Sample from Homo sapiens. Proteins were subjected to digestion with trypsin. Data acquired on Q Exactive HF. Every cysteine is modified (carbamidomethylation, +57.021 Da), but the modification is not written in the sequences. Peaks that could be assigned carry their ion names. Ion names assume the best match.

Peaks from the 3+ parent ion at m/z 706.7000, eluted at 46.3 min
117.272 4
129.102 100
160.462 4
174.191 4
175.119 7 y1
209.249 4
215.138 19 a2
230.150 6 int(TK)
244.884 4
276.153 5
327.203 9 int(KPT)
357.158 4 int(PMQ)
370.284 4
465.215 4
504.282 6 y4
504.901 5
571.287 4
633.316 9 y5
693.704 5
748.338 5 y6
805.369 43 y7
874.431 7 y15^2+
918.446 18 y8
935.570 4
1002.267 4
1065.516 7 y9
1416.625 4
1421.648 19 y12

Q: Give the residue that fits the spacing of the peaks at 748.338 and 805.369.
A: The spacing of 57.031 matches glycine (G), whose residue mass is 57.021.

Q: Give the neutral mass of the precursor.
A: 2117.078 Da. Working: subtract the proton mass 1.00728 from the m/z, then multiply by 3.

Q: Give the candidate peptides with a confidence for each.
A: ELKPTKPMQFLGDEETVR
Estimated confidence: almost certain, 99%

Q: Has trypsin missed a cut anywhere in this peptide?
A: No missed cleavages.